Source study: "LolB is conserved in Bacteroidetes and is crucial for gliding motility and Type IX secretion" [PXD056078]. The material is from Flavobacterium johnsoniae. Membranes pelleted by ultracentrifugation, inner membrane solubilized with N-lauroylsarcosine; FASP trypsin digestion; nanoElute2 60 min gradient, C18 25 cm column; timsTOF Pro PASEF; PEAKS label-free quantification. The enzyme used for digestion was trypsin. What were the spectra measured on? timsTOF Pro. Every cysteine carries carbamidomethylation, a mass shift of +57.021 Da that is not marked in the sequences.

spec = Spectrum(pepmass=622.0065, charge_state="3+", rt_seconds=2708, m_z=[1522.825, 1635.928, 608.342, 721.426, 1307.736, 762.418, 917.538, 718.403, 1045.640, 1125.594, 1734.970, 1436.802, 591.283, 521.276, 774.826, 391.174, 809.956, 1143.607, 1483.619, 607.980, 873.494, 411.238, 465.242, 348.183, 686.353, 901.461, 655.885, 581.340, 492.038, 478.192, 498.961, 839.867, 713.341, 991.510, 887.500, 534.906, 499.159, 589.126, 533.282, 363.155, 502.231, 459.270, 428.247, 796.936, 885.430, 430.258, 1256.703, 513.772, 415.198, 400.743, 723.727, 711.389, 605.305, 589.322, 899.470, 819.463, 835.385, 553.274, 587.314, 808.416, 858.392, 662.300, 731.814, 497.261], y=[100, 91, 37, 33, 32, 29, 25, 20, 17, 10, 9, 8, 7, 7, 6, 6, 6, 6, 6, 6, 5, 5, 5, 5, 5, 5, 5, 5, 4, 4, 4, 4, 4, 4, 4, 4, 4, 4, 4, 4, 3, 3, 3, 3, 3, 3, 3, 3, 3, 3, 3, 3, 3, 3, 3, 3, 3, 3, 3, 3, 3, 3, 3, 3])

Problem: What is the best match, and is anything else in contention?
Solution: {"EVISQFDKPVLLFSGGK": 0.90}

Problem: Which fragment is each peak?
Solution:
y14 1522.825
y15 1635.928
y6 608.342
y7 721.426
y12 1307.736
y9 917.538
y13(2+) 718.403
y10 1045.640
b10-18 1125.594
y16 1734.970
y15-17(2+) 809.956
b10 1143.607
b8-18(2+) 465.242
y4 348.183
b6-18 686.353
int(SQFD) 478.192
y9(2+) 459.270
int(VISQ) 428.247
b11 1256.703
b9-18(2+) 513.772

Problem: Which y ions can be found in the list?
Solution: y4, y6, y7, y9, y10, y12, y13, y14, y15 and y16.